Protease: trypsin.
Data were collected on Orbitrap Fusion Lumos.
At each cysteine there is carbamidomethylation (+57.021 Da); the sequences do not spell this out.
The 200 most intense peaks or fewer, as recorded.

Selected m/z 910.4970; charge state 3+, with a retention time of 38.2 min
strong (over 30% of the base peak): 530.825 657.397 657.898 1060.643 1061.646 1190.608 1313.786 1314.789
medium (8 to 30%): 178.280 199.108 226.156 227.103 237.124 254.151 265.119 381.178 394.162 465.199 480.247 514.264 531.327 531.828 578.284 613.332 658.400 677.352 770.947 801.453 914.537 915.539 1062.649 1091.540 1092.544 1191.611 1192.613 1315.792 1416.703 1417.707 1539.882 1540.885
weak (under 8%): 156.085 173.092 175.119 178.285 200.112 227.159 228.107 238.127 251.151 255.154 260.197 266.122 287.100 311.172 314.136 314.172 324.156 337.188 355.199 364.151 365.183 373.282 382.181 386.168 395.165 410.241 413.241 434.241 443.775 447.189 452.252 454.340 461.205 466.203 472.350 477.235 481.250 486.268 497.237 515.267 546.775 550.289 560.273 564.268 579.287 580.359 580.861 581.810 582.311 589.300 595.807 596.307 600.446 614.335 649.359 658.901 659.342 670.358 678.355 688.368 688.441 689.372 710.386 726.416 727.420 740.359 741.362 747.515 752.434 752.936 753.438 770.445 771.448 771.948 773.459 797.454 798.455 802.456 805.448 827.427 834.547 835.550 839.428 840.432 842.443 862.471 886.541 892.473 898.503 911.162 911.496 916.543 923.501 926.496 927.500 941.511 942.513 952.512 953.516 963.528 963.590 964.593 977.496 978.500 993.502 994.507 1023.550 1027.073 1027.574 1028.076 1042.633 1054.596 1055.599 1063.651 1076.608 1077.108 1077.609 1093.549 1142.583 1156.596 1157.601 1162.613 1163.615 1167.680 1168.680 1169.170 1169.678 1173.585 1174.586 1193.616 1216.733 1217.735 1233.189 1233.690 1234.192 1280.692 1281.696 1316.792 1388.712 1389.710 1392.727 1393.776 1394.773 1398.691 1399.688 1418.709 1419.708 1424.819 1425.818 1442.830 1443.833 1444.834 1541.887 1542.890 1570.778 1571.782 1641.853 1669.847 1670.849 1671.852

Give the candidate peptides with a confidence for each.
TYEAIVKGDNVPEPGVPESFKVLIK
Confidence in the match: 0.99

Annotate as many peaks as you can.
mz,ion
1060.64,y9
1061.65,y9 13C
657.40,y12^2
657.90,y12^2 13C
1313.79,y12
1190.61,b11
1314.79,y12 13C
530.83,y9^2
237.12,a2
1191.61,b11 13C
227.10,int. PE
254.15,int. PGV
1062.65,y9 13C2
531.33,y9^2 13C
1417.71,b13 13C
1416.70,b13
1540.89,y14 13C
465.20,b4
1091.54,b10
1539.88,y14
265.12,b2
658.40,y12^2 13C2
480.25,b9-H2O^2
381.18,int. PEPG
1315.79,y12 13C2
770.95,y14^2 13C
1092.54,b10 13C
578.28,b5
199.11,int. PE-CO
1192.61,b11 13C2
677.35,b6
394.16,b3
531.83,y9^2 13C2
688.37,int. PESFKV
1541.89,y14 13C2
1418.71,b13 13C2
770.45,y14^2
834.55,y7
1216.73,y11
1233.69,y23^2 13C
1670.85,b16 13C
1217.74,y11 13C
589.30,int. PESFK
1173.59,b11-NH3
1077.61,y20^2 13C2
977.50,b9
1669.85,b16
1077.11,y20^2 13C
1027.57,y19^2 13C
771.45,y14^2 13C2
1174.59,b11-NH3 13C
560.27,b5-H2O
659.34,b6-H2O
963.59,y8
1063.65,y9 13C3
386.17,int. GDNV
466.20,b4 13C
835.55,y7 13C
596.31,b11^2 13C
579.29,b5 13C
1234.19,y23^2 13C2
1442.83,y13
658.90,y12^2 13C3
238.13,a2 13C
1233.19,y23^2
260.20,y2
580.36,y10^2
595.81,b11^2
1671.85,b16 13C2
1162.61,a11
1443.83,y13 13C
550.29,a5
255.15,int. PGV 13C
689.37,int. PESFKV 13C
1093.55,b10 13C2
266.12,b2 13C
447.19,b4-H2O
1542.89,y14 13C3
964.59,y8 13C
771.95,y14^2 13C3
1163.62,a11 13C
1027.07,y19^2
1193.62,b11 13C3
364.15,int. YEA
678.36,b6 13C
1028.08,y19^2 13C2
600.45,y5
1444.83,y13 13C2
1076.61,y20^2
324.16,int. PEP
1316.79,y12 13C3
1042.63,y9-H2O
472.35,y4
228.11,int. PE 13C
1571.78,b15 13C
580.86,y10^2 13C
287.10,int. GDN
1570.78,b15
978.50,b9 13C
747.52,y6
1399.69,b13-NH3
373.28,y3
1419.71,b13 13C3
382.18,int. PEPG 13C
395.17,b3 13C
461.21,int. PESF
1388.71,a13
1424.82,y13-H2O
1389.71,a13 13C
649.36,a6
477.24,int. YEAI
1641.85,a16
314.14,int. PES
413.24,int. EAIV
454.34,y4-H2O
805.45,b7
314.17,int. EAI
862.47,b8
1398.69,b13-H2O
311.17,int. NVP
1425.82,y13-H2O 13C
200.11,int. PE-CO 13C

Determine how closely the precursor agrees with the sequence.
+0.2 ppm, based on a calculated m/z of 910.4969.

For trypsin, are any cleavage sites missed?
2 missed: after K7 and K21.

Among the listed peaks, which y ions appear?
y2, y3, y4, y5, y6, y7, y8, y9, y10, y11, y12, y13, y14, y19, y20 and y23.

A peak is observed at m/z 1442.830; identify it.
That's y13 at m/z 1442.830, in other words the last 13 residues (EPGVPESFKVLIK), charge 1+.